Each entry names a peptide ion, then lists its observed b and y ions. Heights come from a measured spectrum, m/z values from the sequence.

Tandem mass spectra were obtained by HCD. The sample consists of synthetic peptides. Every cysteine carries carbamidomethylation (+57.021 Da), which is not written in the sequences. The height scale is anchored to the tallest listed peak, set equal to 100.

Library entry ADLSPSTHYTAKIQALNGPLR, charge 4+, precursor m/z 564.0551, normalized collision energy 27
(175.119) 6 [y1]
(187.071) 20 [b2]
(300.155) 9 [b3]
(385.256) 1 [y3]
(387.187) 5 [b4]
(434.754) 1 [y8²⁺]
(442.277) 7 [y4]
(505.260) 3 [b14³⁺]
(527.967) 2 [y14³⁺]
(556.320) 8 [y5]
(561.649) 6 [y15³⁺]
(590.660) 4 [y16³⁺]
(623.011) 100 [y17³⁺]
(641.385) 6 [y12²⁺]
(652.022) 83 [y18³⁺]
(669.404) 5 [y6]
(689.716) 39 [y19³⁺]
(722.917) 9 [y13²⁺]
(728.059) 18 [y20³⁺]
(740.441) 8 [y7]
(757.386) 1 [b14²⁺]
(791.447) 6 [y14²⁺]
(792.904) 1 [b15²⁺]
(841.970) 2 [y15²⁺]
(868.500) 6 [y8]
(885.487) 2 [y16²⁺]
(934.013) 9 [y17²⁺]
(977.529) 3 [y18²⁺]
(981.584) 3 [y9]

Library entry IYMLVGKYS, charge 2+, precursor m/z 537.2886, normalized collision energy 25
(106.050) 6 [y1]
(269.113) 10 [y2]
(277.153) 100 [y5²⁺]
(277.155) 100 [b2]
(333.695) 1 [y6²⁺]
(397.208) 7 [y3]
(399.215) 8 [y7²⁺]
(403.236) 1 [b7²⁺]
(408.195) 40 [b3]
(454.230) 45 [y4]
(484.767) 1 [b8²⁺]
(521.279) 12 [b4]
(553.298) 47 [y5]
(620.348) 7 [b5]
(666.382) 40 [y6]
(677.369) 2 [b6]
(797.423) 79 [y7]
(805.464) 3 [b7]
(960.486) 17 [y8]
(968.527) 4 [b8]

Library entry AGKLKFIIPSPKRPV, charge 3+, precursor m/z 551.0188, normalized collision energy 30
(118.086) 10 [y1]
(129.066) 2 [b2]
(186.124) 3 [y3²⁺]
(215.139) 2 [y2]
(257.161) 6 [b3]
(298.698) 15 [y5²⁺]
(323.208) 2 [b6²⁺]
(342.214) 3 [y6²⁺]
(370.245) 12 [b4]
(371.240) 4 [y3]
(379.750) 12 [b7²⁺]
(390.740) 52 [y7²⁺]
(436.292) 18 [b8²⁺]
(447.282) 6 [y8²⁺]
(484.818) 3 [b9²⁺]
(498.340) 3 [b5]
(499.335) 3 [y4]
(528.334) 2 [b10²⁺]
(577.358) 8 [y10²⁺]
(596.388) 31 [y5]
(641.406) 14 [y11²⁺]
(645.408) 4 [b6]
(683.420) 14 [y6]
(697.948) 11 [y12²⁺]
(758.492) 27 [b7]
(780.473) 100 [y7]
(871.576) 26 [b8]
(893.557) 4 [y8]

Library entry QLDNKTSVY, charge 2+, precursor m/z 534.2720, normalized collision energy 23
(182.081) 100 [y1]
(242.150) 13 [b2]
(281.150) 14 [y2]
(357.177) 2 [b3]
(368.182) 3 [y3]
(394.201) 4 [b7²⁺]
(413.701) 1 [y7²⁺]
(443.735) 23 [b8²⁺]
(469.229) 3 [y4]
(597.324) 6 [y5]
(599.315) 2 [b5]
(711.367) 6 [y6]
(787.394) 8 [b7]
(826.394) 32 [y7]
(886.463) 34 [b8]
(939.478) 4 [y8]

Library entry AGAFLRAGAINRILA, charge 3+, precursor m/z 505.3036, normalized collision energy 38
(129.066) 27 [b2]
(200.103) 11 [b3]
(203.139) 5 [y2]
(472.324) 3 [y4]
(527.828) 9 [y10²⁺]
(584.370) 48 [y11²⁺]
(586.367) 17 [y5]
(599.844) 8 [b12²⁺]
(616.357) 7 [b6]
(656.386) 2 [b13²⁺]
(657.904) 82 [y12²⁺]
(687.394) 4 [b7]
(693.422) 51 [y13²⁺]
(699.451) 7 [y6]
(712.928) 2 [b14²⁺]
(721.933) 100 [y14²⁺]
(744.415) 5 [b8]
(770.488) 3 [y7]
(815.452) 5 [b9]
(827.510) 9 [y8]
(898.547) 13 [y9]

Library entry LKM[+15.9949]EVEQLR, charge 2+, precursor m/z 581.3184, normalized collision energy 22
(175.119) 7 [y1]
(242.186) 56 [b2]
(288.203) 4 [y2]
(389.222) 11 [b3]
(416.262) 8 [y3]
(460.729) 11 [y7²⁺]
(518.264) 7 [b4]
(524.776) 37 [y8²⁺]
(545.304) 22 [y4]
(617.333) 12 [b5]
(644.373) 14 [y5]
(746.375) 4 [b6]
(773.415) 30 [y6]
(920.451) 100 [y7]

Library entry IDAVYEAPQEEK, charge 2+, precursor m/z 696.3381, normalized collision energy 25
(147.113) 3 [y1]
(229.118) 40 [b2]
(276.155) 4 [y2]
(300.155) 100 [b3]
(351.177) 1 [y6²⁺]
(399.224) 32 [b4]
(405.198) 3 [y3]
(415.698) 1 [y7²⁺]
(497.230) 8 [y8²⁺]
(533.257) 1 [y4]
(546.764) 2 [y9²⁺]
(562.287) 6 [b5]
(582.283) 2 [y10²⁺]
(630.309) 36 [y5]
(639.796) 1 [y11²⁺]
(691.330) 4 [b6]
(701.346) 33 [y6]
(762.367) 4 [b7]
(830.389) 30 [y7]
(859.420) 1 [b8]
(987.478) 1 [b9]
(993.452) 79 [y8]
(1092.521) 11 [y9]
(1116.521) 1 [b10]
(1163.558) 10 [y10]
(1245.563) 1 [b11]
(1278.585) 5 [y11]

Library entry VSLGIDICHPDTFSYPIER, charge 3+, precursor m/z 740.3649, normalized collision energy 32
(175.119) 14 [y1]
(187.108) 23 [b2]
(257.653) 3 [y4²⁺]
(304.162) 3 [y2]
(357.213) 7 [b4]
(514.298) 33 [y4]
(612.798) 4 [y10²⁺]
(677.362) 9 [y5]
(681.328) 17 [y11²⁺]
(761.343) 15 [y12²⁺]
(764.394) 15 [y6]
(817.885) 16 [y13²⁺]
(875.399) 41 [y14²⁺]
(911.462) 6 [y7]
(931.941) 16 [y15²⁺]
(960.451) 54 [y16²⁺]
(1012.510) 18 [y8]
(1016.993) 20 [y17²⁺]
(1060.510) 24 [y18²⁺]
(1127.537) 9 [y9]
(1224.589) 100 [y10]
(1361.648) 15 [y11]
(1521.679) 8 [y12]

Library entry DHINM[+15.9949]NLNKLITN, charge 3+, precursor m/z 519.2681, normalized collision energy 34
(133.061) 100 [y1]
(234.108) 29 [y2]
(240.614) 1 [b4²⁺]
(253.093) 30 [b2]
(314.131) 6 [b5²⁺]
(347.193) 1 [y3]
(366.177) 13 [b3]
(371.153) 4 [b6²⁺]
(427.695) 2 [b7²⁺]
(460.277) 1 [y4]
(480.220) 12 [b4]
(484.716) 1 [b8²⁺]
(538.792) 1 [y9²⁺]
(548.764) 2 [b9²⁺]
(588.372) 2 [y5]
(605.306) 11 [b10²⁺]
(627.255) 8 [b5]
(661.848) 1 [b11²⁺]
(702.414) 8 [y6]
(741.298) 11 [b6]
(815.499) 1 [y7]
(854.383) 4 [b7]
(929.541) 1 [y8]
(968.425) 4 [b8]
(1096.520) 1 [b9]

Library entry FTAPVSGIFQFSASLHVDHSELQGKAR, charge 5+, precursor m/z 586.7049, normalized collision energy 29
(175.119) 9 [y1]
(249.123) 10 [b2]
(431.272) 7 [y4]
(444.749) 4 [y8²⁺]
(459.573) 8 [y12³⁺]
(513.278) 9 [y9²⁺]
(516.282) 8 [b5]
(526.278) 11 [y14³⁺]
(549.957) 16 [y15³⁺]
(570.791) 8 [y10²⁺]
(578.968) 72 [y16³⁺]
(603.314) 11 [b6]
(620.326) 11 [y11²⁺]
(627.990) 100 [y17³⁺]
(660.335) 24 [b7]
(670.677) 14 [y18³⁺]
(688.855) 20 [y12²⁺]
(719.699) 19 [y19³⁺]
(745.397) 15 [y13²⁺]
(773.419) 26 [b8]
(788.913) 14 [y14²⁺]
(805.412) 11 [y22³⁺]
(824.432) 18 [y15²⁺]
(867.948) 24 [y16²⁺]
(941.482) 23 [y17²⁺]

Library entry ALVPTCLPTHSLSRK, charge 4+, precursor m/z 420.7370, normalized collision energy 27
(147.113) 2 [y1]
(185.128) 37 [b2]
(284.197) 11 [b3]
(309.179) 6 [y8³⁺]
(364.214) 24 [y6²⁺]
(381.250) 1 [b4]
(390.246) 3 [y3]
(400.217) 1 [y10³⁺]
(414.738) 8 [y7²⁺]
(433.899) 1 [y11³⁺]
(463.264) 100 [y8²⁺]
(466.250) 82 [y12³⁺]
(482.297) 1 [b5]
(499.273) 9 [y13³⁺]
(503.330) 6 [y4]
(519.806) 22 [y9²⁺]
(590.362) 24 [y5]
(599.822) 22 [y10²⁺]
(642.328) 12 [b6]
(650.346) 27 [y11²⁺]
(698.872) 13 [y12²⁺]
(727.421) 9 [y6]
(828.469) 4 [y7]
(925.521) 11 [y8]